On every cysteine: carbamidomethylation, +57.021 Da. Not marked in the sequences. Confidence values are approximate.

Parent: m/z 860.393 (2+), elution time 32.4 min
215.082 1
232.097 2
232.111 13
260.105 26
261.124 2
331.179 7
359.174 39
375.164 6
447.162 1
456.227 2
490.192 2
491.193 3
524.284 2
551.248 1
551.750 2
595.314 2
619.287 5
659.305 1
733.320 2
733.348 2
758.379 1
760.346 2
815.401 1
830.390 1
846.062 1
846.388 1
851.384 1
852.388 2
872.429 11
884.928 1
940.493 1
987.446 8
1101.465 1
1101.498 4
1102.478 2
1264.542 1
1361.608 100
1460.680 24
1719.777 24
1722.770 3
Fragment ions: 524.284 y(4), 595.314 y(5), 758.379 y(6), 815.401 y(7), 872.429 y(8), 987.446 y(9), 1101.498 y(10), 551.248 y(10)++, 1264.542 y(11), 1361.608 y(12), 1460.680 y(13), 260.105 b(2), 359.174 b(3), 456.227 b(4), 619.287 b(5), 733.320 b(6), 232.111 a(2), 331.179 a(3), 851.384 parent-H2O++, 1719.777 parent, 261.124 internal PY, 375.164 internal PYN, 490.192 internal PYNN(deam), 551.750 y(10)++ 13C
Best candidate: CVVPYNN(deam)GGYAYVSR
Confidence: 0.99
Modified residues: deamidation on N7
Calculated monoisotopic mass: 1718.7723 Da
Precursor neutral mass: 1718.771 Da
Residues the ladder does not order: C1-V2, Y12-R15

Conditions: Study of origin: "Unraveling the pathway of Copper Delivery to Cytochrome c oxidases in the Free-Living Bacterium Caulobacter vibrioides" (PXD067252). The sample originates from Caulobacter vibrioides NA1000. Conditions of this sample: strain: NA1000; material: whole cells. Proteins were cut into peptides with trypsin. Instrument | timsTOF Pro.